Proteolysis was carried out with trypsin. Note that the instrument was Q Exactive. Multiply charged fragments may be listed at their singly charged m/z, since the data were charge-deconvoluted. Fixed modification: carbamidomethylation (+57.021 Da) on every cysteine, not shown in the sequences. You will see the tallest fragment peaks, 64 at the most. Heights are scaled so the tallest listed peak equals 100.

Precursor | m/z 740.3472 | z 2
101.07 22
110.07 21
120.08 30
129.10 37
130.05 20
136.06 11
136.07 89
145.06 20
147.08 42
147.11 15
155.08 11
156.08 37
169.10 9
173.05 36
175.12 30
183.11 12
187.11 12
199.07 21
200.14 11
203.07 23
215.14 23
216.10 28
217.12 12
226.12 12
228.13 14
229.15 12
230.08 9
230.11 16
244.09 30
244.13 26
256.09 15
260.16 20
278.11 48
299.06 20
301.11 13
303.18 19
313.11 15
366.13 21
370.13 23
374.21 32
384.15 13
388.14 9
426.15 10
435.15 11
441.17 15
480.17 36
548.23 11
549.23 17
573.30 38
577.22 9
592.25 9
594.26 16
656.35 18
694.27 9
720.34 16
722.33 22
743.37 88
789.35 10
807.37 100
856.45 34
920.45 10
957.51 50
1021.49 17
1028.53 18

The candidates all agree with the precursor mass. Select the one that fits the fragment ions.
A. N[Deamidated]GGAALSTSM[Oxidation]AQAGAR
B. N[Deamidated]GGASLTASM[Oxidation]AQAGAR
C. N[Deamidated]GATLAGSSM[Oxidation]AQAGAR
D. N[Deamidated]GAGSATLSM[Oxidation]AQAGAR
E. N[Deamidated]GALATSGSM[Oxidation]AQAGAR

D: N[Deamidated]GAGSATLSM[Oxidation]AQAGAR. For the b and y ions, the match counts are 9 for A, 10 for B, 8 for C, 12 for D and 8 for E.

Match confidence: confident
Fragment ions: 807.37: y8; 743.37: y8-CH4SO; 957.51: y10-CH4SO; 573.30: y6; 173.05: b2; 374.21: y4; 244.09: b3; 175.12: y1; 216.10: a3; 370.13: b5-H2O; 101.07: Q immonium; 145.06: a2; 303.18: y3; 1028.53: y11-CH4SO; 1021.49: y10; 720.34: y7; 441.17: b6-H2O; 301.11: b4; 920.45: y9; 789.35: y8-H2O; 388.14: b5